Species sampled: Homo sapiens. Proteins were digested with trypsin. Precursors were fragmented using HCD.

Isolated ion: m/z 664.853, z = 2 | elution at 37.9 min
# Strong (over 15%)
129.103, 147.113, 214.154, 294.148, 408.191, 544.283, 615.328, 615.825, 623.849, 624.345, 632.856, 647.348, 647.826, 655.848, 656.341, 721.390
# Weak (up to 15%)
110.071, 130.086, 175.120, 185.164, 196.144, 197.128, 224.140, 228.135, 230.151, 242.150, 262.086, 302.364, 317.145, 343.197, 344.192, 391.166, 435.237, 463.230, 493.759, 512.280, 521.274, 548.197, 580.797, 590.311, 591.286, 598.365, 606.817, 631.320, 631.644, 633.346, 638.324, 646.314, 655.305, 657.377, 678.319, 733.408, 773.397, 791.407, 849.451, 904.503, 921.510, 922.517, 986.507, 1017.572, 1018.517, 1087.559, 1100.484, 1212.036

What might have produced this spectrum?
QLTHQSIINM(ox)K [very strong, 99%]

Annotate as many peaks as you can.
656.34 -> parent-NH3^2; 655.85 -> parent-H2O^2; 129.10 -> y1-H2O; 632.86 -> parent-CH4SO^2; 147.11 -> y1; 544.28 -> y9^2; 721.39 -> y6; 408.19 -> y3; 294.15 -> y2; 214.15 -> a2; 242.15 -> b2; 344.19 -> y3-CH4SO; 521.27 -> y4; 849.45 -> y7; 493.76 -> y8^2; 591.29 -> b5-NH3; 224.14 -> b2-H2O; 230.15 -> y2-CH4SO; 110.07 -> immonium H; 986.51 -> y8; 791.41 -> b7-NH3; 463.23 -> b4-NH3; 130.09 -> y1-NH3; 343.20 -> b3; 1087.56 -> y9; 921.51 -> b8; 678.32 -> b6-NH3; 262.09 -> internal NM(ox); 512.28 -> y9-CH4SO^2; 391.17 -> y3-NH3; 228.14 -> internal IN

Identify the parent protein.
Cyclin-dependent kinase 13 (CDK13, Q14004), residues 758 to 768.

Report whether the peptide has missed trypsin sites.
Count: 0.

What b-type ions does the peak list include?
b2, b3 and b8.